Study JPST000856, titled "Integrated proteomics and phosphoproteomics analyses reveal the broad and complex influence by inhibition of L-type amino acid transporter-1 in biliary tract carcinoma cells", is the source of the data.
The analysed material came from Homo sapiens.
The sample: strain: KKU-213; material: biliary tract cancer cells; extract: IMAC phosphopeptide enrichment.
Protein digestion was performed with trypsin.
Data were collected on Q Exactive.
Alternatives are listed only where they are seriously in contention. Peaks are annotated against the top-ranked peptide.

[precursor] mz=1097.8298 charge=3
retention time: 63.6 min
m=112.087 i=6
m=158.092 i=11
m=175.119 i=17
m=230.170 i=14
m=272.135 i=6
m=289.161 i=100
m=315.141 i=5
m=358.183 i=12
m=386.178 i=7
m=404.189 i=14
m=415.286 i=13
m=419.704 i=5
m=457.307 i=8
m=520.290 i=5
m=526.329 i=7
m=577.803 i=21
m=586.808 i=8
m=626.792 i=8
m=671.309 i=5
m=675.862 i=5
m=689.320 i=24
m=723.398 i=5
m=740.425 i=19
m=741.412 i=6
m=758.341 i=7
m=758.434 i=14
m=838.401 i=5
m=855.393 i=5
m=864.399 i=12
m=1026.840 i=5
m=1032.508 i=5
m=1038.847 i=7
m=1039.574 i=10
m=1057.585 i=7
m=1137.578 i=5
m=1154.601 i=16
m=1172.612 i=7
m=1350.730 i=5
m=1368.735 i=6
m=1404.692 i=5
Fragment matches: 175.119 [y1 +R] | 289.161 [y3 +GG] | 404.189 [y4 +N(+0.98)] | 689.320 [y7 +PTS] | 457.307 [b2 +(+229.16)-AR] | 758.434 [b5 +SVD] | 1057.585 [b8 +ALD] | 1172.612 [b9 +D] | 586.808 [b9 2+] | 158.092 [y1-NH3] | 272.135 [y3-NH3] | 386.178 [y4-H2O] | 671.309 [y7-H2O] | 758.341 [y8-H2O] | 864.399 [y18-H3PO4 2+] | 526.329 [b3-H2O] | 740.425 [b5-H2O] | 741.412 [b5-NH3] | 1039.574 [b8-H2O] | 520.290 [b8-H2O 2+] | 1154.601 [b9-H2O] | 577.803 [b9-H2O 2+] | 1368.735 [b11-H3PO4] | 112.087 [Imm-R-NH3] | 230.170 [whole tag]
Leading candidate: (+229.16)-ARSVDALDDLT(+79.97)PPS(+79.97)TAESGSRSPTSN(+0.98)GGR - highly likely, 85%
Precursor error: +0.6 ppm; Matched intensity: 79%; Cleavages seen: 8 of 28; From protein: Lipolysis-stimulated lipoprotein receptor (LSR, Q86X29); Taxon: Homo sapiens; Order not shown by the fragments: A1-R2, S3-D5, A6-D8, L10-S22, P23-S25